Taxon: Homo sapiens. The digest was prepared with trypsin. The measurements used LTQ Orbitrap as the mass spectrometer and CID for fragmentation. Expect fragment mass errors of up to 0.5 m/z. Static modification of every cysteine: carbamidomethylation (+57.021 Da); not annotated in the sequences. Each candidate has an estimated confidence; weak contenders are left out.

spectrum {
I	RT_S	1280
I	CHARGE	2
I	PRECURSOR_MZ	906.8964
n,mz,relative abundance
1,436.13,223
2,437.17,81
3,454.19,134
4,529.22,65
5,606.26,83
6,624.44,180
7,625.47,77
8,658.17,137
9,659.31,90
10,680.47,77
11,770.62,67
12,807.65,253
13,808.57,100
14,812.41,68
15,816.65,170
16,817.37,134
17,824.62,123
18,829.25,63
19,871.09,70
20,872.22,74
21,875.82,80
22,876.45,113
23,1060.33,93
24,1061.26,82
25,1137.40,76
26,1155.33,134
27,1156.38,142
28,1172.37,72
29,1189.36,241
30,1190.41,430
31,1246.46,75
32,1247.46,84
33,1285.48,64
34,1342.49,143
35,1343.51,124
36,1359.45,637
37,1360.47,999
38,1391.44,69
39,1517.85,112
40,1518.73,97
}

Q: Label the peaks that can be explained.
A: y4+ = 454.19; y11+ = 1155.33; b5+ = 529.22; b6+ = 658.17; b8+ = 829.25; b10+ = 1060.33; b11+ = 1189.36; b12+ = 1246.46; b13+ = 1359.45; y4-H2O+ = 436.13; y6-H2O+ = 606.26; y11-H2O+ = 1137.40; b8-NH3+ = 812.41; b11-NH3+ = 1172.37; b13-NH3+ = 1342.49; y4-H2O+ 13C = 437.17; b13-NH3+ 13C = 1343.51

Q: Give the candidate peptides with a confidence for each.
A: LAACLEGNCAEGLGTNY, confident, 99%

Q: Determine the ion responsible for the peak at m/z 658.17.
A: Assignment for m/z 658.17: b6+, i.e. the first 6 residues (LAACLE), charge 1+.

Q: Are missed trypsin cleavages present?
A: No site was missed.